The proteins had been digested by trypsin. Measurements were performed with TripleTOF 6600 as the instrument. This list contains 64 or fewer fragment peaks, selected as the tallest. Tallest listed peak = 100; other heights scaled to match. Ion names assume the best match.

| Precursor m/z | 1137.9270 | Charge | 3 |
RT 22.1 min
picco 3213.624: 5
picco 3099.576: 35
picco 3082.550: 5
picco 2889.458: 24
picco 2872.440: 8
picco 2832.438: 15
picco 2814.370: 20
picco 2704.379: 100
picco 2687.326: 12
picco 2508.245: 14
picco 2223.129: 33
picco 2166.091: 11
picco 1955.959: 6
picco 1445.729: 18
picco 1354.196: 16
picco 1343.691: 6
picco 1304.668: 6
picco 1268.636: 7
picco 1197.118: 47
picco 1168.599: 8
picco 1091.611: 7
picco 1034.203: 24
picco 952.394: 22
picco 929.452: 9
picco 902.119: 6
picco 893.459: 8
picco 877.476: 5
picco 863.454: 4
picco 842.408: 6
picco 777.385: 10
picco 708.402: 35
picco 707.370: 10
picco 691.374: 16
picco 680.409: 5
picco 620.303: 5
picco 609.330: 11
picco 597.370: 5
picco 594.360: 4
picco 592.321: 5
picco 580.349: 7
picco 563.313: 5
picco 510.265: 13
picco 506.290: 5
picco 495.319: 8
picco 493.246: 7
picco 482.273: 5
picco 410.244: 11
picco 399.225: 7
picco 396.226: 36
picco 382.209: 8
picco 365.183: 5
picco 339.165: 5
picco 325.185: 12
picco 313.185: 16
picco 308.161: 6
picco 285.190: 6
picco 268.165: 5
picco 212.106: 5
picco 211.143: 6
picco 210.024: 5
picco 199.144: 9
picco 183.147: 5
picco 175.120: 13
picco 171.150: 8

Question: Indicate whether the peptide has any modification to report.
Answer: No, nothing to report.

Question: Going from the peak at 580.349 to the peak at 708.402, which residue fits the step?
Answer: Gap of 128.053 observed, consistent with residue mass 128.059 for glutamine (Q).

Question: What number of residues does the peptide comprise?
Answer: 33 amino acid residues.

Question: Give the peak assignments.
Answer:
* 171.150 = a2
* 175.120 = y1
* 199.144 = b2
* 211.143 = int PL
* 268.165 = int PLG
* 285.190 = a3
* 313.185 = b3
* 325.185 = int NPL
* 382.209 = int NPLG
* 396.226 = int PLGQ
* 410.244 = b4
* 506.290 = b5-NH3
* 563.313 = b6-NH3
* 580.349 = b6
* 680.409 = a7
* 691.374 = b7-NH3
* 708.402 = b7
* 842.408 = y8
* 929.452 = y9
* 1168.599 = y22²⁺
* 1197.118 = y23²⁺
* 1268.636 = y12
* 1343.691 = y26-H2O²⁺
* 1955.959 = y18
* 2166.091 = y20
* 2223.129 = y21
* 2508.245 = y24
* 2687.326 = y26-NH3
* 2704.379 = y26
* 2814.370 = y27-H2O
* 2832.438 = y27
* 2872.440 = y28-NH3
* 2889.458 = y28
* 3082.550 = y30-NH3
* 3099.576 = y30
* 3213.624 = y31

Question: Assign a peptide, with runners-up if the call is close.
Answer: VVNPLGQPVDGLGPINTTNTRPIESPAPGVMDR (confident, 99%)

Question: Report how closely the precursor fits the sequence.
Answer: Since the calculated m/z is 1137.9278, the error works out to -0.7 ppm.

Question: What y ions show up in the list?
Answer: y1, y8, y9, y12, y18, y20, y21, y22, y23, y24, y26, y27, y28, y30 and y31.